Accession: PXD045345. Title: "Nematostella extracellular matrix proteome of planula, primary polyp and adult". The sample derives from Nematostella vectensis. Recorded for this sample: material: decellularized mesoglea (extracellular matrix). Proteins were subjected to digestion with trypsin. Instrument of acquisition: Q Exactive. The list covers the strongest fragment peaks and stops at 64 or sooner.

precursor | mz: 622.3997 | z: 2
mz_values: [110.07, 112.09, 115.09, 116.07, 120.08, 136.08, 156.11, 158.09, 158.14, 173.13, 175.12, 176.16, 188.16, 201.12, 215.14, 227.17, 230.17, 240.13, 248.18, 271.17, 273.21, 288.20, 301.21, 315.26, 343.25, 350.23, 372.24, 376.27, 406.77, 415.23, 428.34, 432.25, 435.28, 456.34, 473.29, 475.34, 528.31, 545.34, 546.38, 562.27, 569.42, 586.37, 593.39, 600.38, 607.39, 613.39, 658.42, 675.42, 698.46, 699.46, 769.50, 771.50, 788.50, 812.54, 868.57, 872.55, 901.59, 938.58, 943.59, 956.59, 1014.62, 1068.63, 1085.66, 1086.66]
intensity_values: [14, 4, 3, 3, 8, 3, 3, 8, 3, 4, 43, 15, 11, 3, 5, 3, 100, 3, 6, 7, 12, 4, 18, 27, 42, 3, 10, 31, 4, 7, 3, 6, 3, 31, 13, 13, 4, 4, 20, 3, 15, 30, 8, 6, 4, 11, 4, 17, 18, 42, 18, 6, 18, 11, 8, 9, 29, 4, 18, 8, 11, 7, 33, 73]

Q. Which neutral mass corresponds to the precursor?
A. Take the m/z, subtract 1.00728, multiply what remains by 2, and you get 1242.785 Da.

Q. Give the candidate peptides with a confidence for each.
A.
1. (tmt)-AATLLIGSLR, 99%

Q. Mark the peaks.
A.
175.12,y1
288.20,y2
432.25,y4
545.34,y5
658.42,y6
771.50,y7
872.55,y8
943.59,y9
301.21,b1
372.24,b2
473.29,b3
586.37,b4
699.46,b5
812.54,b6
956.59,b8
158.09,y1-NH3
271.17,y2-NH3
415.23,y4-NH3
528.31,y5-NH3
938.58,b8-H2O
273.21,a1
613.39,prec-H2O^2
112.09,R-NH3 immonium
230.17,whole tag

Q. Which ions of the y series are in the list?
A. y1, y2, y4, y5, y6, y7, y8 and y9.

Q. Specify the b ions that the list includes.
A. b1, b2, b3, b4, b5, b6 and b8.

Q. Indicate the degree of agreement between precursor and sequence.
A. The computed m/z is 622.4004; the error is therefore -1.1 ppm.